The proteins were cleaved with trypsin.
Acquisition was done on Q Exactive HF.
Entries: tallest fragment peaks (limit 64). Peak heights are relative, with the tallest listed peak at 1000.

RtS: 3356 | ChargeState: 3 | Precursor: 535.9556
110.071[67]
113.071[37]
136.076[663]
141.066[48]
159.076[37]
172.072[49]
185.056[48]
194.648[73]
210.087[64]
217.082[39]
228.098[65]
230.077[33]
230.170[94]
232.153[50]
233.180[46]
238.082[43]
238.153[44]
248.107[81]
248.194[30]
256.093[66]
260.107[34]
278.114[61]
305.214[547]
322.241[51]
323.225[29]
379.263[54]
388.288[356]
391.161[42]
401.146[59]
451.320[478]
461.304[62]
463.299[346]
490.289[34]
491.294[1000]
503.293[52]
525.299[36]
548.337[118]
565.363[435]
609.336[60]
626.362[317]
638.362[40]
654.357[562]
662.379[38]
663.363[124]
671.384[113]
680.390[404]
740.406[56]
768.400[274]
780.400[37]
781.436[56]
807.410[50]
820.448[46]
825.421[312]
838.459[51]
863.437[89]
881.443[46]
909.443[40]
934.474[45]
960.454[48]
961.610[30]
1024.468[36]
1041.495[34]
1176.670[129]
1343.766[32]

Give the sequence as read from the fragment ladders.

A neutral mass of 1604.845 Da follows from the precursor at m/z 535.9556 with charge 3+.

y series (read from the C-terminus; start 19.018, water plus a proton):
y1 451.320: +432.302 = K(+304.21)
y2 565.363: +114.043 = N
y3 680.390: +115.027 = D
y4 781.436: +101.046 = T
y5 838.459: +57.023 = G
Going from the last y ion to the whole peptide (MH+): 767.39 = a stretch of undetermined residues

b ions: N-terminus first, starting mass one proton (1.007):
b1 491.294: +490.287 = W with the terminal +304.21
b2 654.357: +163.063 = Y
b3 768.400: +114.043 = N
b4 825.421: +57.021 = G
b6 1041.495: +216.074 = tentatively D + T, or E + S, order unknown
Mass difference, last b ion to MH+ minus H2O: 546.35 = tentatively K(+304.21) + N, order unknown

[TMTpro]-WYNGTDNK[TMTpro] matches; calculated mass 1604.844 Da.

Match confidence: 0.99
Peak identities: 451.32 y1 +K[TMTpro]; 565.36 y2 +N; 680.39 y3 +D; 781.44 y4 +T; 838.46 y5 +G; 491.29 b1 +[TMTpro]-W; 654.36 b2 +Y; 768.40 b3 +N; 825.42 b4 +G; 1041.50 b6 +TD; 548.34 y2-NH3; 662.38 y3-H2O; 663.36 y3-NH3; 820.45 y5-H2O; 807.41 b4-H2O; 909.44 b5-NH3; 1024.47 b6-NH3; 463.30 a1; 626.36 a2; 740.41 a3; 141.07 internal GT-H2O; 159.08 internal GT; 172.07 internal NG; 217.08 internal TD; 230.08 internal DN; 278.11 internal YN; 136.08 imm. Y; 305.21 whole tag